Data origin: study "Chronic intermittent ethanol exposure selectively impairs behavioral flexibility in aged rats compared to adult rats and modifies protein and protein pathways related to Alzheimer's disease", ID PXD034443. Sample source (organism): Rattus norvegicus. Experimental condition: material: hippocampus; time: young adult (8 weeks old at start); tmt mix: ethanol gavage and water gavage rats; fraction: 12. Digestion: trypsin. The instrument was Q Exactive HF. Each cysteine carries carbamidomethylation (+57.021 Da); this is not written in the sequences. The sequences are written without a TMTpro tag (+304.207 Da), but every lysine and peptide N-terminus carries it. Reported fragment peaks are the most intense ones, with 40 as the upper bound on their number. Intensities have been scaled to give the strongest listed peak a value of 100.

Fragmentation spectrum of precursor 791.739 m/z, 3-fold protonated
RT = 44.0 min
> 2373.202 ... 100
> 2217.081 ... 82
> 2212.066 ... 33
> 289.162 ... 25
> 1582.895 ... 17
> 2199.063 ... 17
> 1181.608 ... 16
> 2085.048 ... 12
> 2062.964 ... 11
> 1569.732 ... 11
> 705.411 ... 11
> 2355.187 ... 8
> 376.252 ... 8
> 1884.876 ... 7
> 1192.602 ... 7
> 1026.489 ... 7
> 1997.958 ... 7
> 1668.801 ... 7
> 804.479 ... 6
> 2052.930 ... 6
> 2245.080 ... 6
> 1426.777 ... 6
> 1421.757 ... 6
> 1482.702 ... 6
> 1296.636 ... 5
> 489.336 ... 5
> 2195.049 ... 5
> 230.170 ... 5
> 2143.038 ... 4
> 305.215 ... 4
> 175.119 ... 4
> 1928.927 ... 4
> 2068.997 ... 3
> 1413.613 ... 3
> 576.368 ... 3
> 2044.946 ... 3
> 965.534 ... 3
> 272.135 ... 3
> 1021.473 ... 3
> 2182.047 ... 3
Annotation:
* 175.119 = y1 +R
* 289.162 = y2 +N
* 965.534 = y5 +EKD
* 1181.608 = y7 +SE
* 1296.636 = y8 +D
* 1482.702 = y10 +GE
* 1569.732 = y11 +S
* 1668.801 = y12 +V
* 1884.876 = y14 +SE
* 1997.958 = y15 +L
* 376.252 = b1 +A
* 489.336 = b2 +L
* 576.368 = b3 +S
* 705.411 = b4 +E
* 804.479 = b5 +V
* 1192.602 = b9
* 2085.048 = b14
* 272.135 = y2-NH3
* 2182.047 = b15-NH3
* 2373.202 = precursor
* 305.215 = cleaved tag
What it could be:
  ALSEVSGEDSEEKDNR: very strong, 99%
Modifications: only the fixed ones
Intensity explained: 52%
Bonds covered: 11 of 15
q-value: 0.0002
Neutral mass: 2372.195 Da
Residues the ladder does not order: G7-E8, S10-E11, E12-D14